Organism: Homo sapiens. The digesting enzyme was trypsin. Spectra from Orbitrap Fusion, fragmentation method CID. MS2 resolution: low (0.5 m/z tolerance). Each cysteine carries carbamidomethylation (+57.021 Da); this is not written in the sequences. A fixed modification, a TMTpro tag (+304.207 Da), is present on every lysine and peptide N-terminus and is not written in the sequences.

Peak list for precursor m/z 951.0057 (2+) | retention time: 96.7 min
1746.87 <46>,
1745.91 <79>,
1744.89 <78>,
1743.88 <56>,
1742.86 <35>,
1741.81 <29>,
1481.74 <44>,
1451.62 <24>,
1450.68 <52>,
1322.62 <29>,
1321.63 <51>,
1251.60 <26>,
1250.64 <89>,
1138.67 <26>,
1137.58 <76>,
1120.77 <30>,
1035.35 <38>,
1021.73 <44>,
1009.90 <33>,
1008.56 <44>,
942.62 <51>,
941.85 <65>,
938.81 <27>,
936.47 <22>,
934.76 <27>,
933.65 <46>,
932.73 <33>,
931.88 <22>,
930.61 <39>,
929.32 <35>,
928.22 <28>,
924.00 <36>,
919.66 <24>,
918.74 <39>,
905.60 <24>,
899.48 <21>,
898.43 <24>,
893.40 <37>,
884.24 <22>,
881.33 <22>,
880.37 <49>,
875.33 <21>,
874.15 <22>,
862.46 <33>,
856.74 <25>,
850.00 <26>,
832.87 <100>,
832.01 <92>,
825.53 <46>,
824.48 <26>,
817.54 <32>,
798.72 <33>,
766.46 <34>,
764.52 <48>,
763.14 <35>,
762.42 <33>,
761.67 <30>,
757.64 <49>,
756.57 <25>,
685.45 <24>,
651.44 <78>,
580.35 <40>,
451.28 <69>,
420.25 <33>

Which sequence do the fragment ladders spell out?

The neutral mass of the precursor (m/z 951.0057, 2+) is 1899.997 Da.

y ladder as read from the C-terminus, with water plus a proton (19.018) as the base:
y1 451.28: +432.26 = K(+304.21)
y2 580.35: +129.07 = E
y3 651.44: +71.09 = A
y4 764.52: +113.08 = L/I
y5 893.40: +128.88 = E
y6 1021.73: +128.33 = Q
y7 1120.77: +99.04 = V
y ion 1481.74: +360.97 = a gap, left open
Gap between the last y ion and the whole peptide (MH+): 419.26 = D with the terminal +304.21

Take a proton (1.007) as the start and read the b series from the N-terminus:
b1 420.25: +419.24 = D with the terminal +304.21
b ion 880.37: +460.12 = a gap, left open
b ion 1008.56: +128.19 = Q
b ion 1137.58: +129.02 = E
b ion 1250.64: +113.06 = L/I
b ion 1321.63: +70.99 = A
b ion 1450.68: +129.05 = E
Last b ion to whole peptide (MH+, less water): 432.31 = K(+304.21)

Combined: D<gap 360.97>VQELAEK. These steps give only the mass of each gap. Any L could be I.

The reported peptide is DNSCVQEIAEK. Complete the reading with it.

NSC[Carbamidomethyl] accounts for the 360.97 gap (calc. 361.106).
Total: 1899.986 Da calculated, 1899.997 Da from the precursor.

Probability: 99%
Fragment annotation: b1 420.25, y1 451.28, y2 580.35, y3 651.44, y4 764.52, b5-H2O 862.46, b5 880.37, b5 M+1 881.33, y5 893.40, precursor-H2O++ 941.85, b6 1008.56, y6 1021.73, y7 1120.77, b7 1137.58, b7 M+1 1138.67, b8 1250.64, b8 M+1 1251.60, b9 1321.63, b9 M+1 1322.62, b10 1450.68, b10 M+1 1451.62, y10 1481.74